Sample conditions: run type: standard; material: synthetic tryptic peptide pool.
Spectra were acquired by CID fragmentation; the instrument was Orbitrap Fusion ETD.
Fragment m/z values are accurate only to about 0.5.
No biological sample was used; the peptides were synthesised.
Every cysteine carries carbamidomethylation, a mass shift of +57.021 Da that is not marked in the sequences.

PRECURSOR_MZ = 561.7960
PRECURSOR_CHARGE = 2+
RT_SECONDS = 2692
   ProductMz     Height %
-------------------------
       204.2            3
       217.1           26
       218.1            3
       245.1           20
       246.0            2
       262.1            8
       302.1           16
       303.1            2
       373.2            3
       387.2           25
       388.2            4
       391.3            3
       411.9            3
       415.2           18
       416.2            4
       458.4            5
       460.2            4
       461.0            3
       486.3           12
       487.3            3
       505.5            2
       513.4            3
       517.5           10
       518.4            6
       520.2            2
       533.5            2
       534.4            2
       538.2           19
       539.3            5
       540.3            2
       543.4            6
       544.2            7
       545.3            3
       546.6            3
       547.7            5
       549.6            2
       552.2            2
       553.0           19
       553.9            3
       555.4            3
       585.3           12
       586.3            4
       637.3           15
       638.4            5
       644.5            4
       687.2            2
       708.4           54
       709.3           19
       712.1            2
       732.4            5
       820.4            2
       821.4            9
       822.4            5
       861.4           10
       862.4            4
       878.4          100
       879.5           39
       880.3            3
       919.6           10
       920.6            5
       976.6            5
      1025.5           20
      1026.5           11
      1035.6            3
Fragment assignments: y2 at 262.1 | y3 at 391.3 | y4 at 538.2 | y5 at 637.3 | y6 at 708.4 | y7 at 821.4 | y8 at 878.4 | y9 at 1025.5 | b2 at 245.1 | b3 at 302.1 | b4 at 415.2 | b5 at 486.3 | b6 at 585.3 | b7 at 732.4 | b8 at 861.4 | b9 at 976.6 | y3-H2O at 373.2 | y4-H2O at 520.2 | a2 at 217.1 | a4 at 387.2 | parent-H2O++ at 553.0 | b4 13C at 416.2 | b5 13C at 487.3 | y4 13C at 539.3 | b6 13C at 586.3 | y5 13C at 638.4 | y6 13C at 709.3 | y7 13C at 822.4 | b8 13C at 862.4 | y8 13C at 879.5 | y9 13C at 1026.5
Sequence: PFGIAVFEDK
Confidence: 99%
Other contenders: n/a
Molecular formula: C54H79N11O15; Theoretical neutral mass: 1121.5757 Da; Explained intensity: 80%; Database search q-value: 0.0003; Measured neutral mass: 1121.577 Da; Cleavage: one end was not made by the enzyme